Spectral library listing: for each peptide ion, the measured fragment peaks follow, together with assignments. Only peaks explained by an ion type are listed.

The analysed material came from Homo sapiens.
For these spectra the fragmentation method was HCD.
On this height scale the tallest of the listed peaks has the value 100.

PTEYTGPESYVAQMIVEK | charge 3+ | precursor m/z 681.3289
129.10[13.5%] <y1-H2O>
130.09[12.9%] <y1-NH3>
136.08[100.0%] <immonium Y>
147.11[19.4%] <y1>
171.11[12.9%] <a2>
200.10[6.5%] <internal-AQ>
227.10[5.6%] <internal-PE>
258.14[10.8%] <y2-H2O>
276.16[16.0%] <y2>
331.14[7.0%] <internal-AQM>
375.22[31.6%] <y3>
444.23[8.7%] <internal-AQMI>
473.20[18.2%] <b4-H2O>
488.31[21.8%] <y4>
491.21[14.2%] <b4>
592.26[15.0%] <b5>
619.35[22.4%] <y5>
649.28[29.7%] <b6>
730.38[17.7%] <y6-NH3>
747.40[33.0%] <y6>
818.44[95.8%] <y7>
875.38[7.7%] <b8>
917.51[34.5%] <y8>
944.40[43.6%] <b9-H2O>
962.41[18.7%] <b9>
1080.57[13.6%] <y9>
1107.47[13.1%] <b10-H2O>
1125.46[17.1%] <b10>
1167.61[6.7%] <y10>
How sure: near certain

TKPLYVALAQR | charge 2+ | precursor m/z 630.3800
136.08[35.5%] <immonium Y>
175.12[24.6%] <y1>
212.14[4.9%] <b2-H2O>
230.15[11.0%] <b2>
303.18[3.5%] <y2>
374.21[15.9%] <y3>
487.30[6.2%] <y4>
515.81[5.2%] <y9^2+>
558.34[25.0%] <y5>
657.41[29.0%] <y6>
820.47[61.3%] <y7>
933.56[6.2%] <y8>
1030.61[100.0%] <y9>
How sure: near certain

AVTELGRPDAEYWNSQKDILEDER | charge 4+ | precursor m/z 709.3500
102.06[9.7%] <immonium E>
136.08[35.3%] <immonium Y>
143.12[100.0%] <a2>
159.09[15.6%] <immonium W>
171.11[43.0%] <b2>
175.12[12.5%] <y1>
185.09[5.9%] <internal-PD-CO>
201.12[7.8%] <internal-VT>
203.10[34.7%] <internal-TE-CO>
213.09[7.6%] <internal-PD>
231.10[27.5%] <internal-TE>
254.15[5.9%] <b3-H2O>
272.16[8.2%] <b3>
304.16[56.8%] <y2>
548.23[9.1%] <y4>
616.81[6.1%] <y10^2+>
661.32[9.2%] <y5>
704.84[8.2%] <prec-H2O^4+>
705.09[10.5%] <prec-NH3^4+>
766.87[6.0%] <y12^2+>
774.37[32.0%] <y19^3+>
812.06[39.6%] <y20^3+>
848.40[8.6%] <y13^2+>
855.08[17.8%] <y21^3+>
888.76[79.0%] <y22^3+>
1017.51[7.5%] <y8>
1132.53[6.1%] <y18^2+>
1346.65[5.0%] <y11>
How sure: near certain